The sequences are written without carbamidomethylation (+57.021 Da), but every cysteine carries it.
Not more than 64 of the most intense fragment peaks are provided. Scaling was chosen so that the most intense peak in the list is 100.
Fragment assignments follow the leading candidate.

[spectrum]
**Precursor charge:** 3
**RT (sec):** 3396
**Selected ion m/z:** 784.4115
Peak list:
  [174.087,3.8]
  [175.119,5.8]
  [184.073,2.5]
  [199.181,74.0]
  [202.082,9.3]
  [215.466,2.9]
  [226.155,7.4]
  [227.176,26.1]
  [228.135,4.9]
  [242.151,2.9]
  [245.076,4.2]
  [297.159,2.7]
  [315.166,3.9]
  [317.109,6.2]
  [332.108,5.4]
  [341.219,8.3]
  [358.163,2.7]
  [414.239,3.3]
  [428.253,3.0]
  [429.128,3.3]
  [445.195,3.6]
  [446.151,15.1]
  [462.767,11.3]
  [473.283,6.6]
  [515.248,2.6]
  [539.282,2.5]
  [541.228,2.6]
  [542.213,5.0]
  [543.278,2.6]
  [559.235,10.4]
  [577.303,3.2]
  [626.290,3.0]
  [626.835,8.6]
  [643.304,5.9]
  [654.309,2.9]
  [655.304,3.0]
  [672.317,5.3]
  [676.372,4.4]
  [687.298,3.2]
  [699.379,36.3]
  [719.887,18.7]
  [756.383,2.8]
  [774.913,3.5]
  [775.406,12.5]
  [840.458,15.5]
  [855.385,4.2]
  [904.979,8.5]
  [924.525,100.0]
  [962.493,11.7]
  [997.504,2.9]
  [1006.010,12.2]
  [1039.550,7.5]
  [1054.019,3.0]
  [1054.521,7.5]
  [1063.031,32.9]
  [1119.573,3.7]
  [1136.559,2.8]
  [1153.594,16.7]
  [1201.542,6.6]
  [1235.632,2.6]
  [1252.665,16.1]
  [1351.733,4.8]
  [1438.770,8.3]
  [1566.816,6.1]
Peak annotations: int NS-CO 174.087, y1 175.119, int NS-H2O 184.073, a2 199.181, int NS 202.082, int PK 226.155, b2 227.176, int IN 228.135, int IQ 242.151, int DE 245.076, int INS-H2O 297.159, int INS 315.166, int NSD 317.109, int SDE 332.108, b3 341.219, int DEI 358.163, y7++ 414.239, b4 428.253, int SDEI 445.195, int NSDE 446.151, y8++ 462.767, y4 473.283, b5 543.278, y10++ 577.303, y11++ 626.835, b6-H2O 654.309, b6 672.317, y12++ 676.372, y6 699.379, y13++ 719.887, y14-H2O++ 774.913, y14-NH3++ 775.406, y15++ 840.458, y16++ 904.979, y8 924.525, y17++ 962.493, y18-NH3++ 997.504, y18++ 1006.010, y9 1039.550, y19-H2O++ 1054.019, y19-NH3++ 1054.521, y19++ 1063.031, y20++ 1119.573, y10-NH3 1136.559, y10 1153.594, y11-NH3 1235.632, y11 1252.665, y12 1351.733, y13 1438.770, y14 1566.816
Best candidate: IINSDEIQSVVNDPKPEAQVR
P(correct): 99%
Mods: none; Formula: C100H167N29O36; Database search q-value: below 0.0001; Precursor neutral mass: 2350.213 Da

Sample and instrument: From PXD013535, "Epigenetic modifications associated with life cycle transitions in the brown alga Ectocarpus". The sample comes from Ectocarpus siliculosus. Sample details: strain: Ec32; material: histones from isolated nuclei; extract: acid-extracted histones, SDS-PAGE gel band, protease digest. enzyme=trypsin. Spectra were acquired by HCD fragmentation; the instrument was Q Exactive HF-X.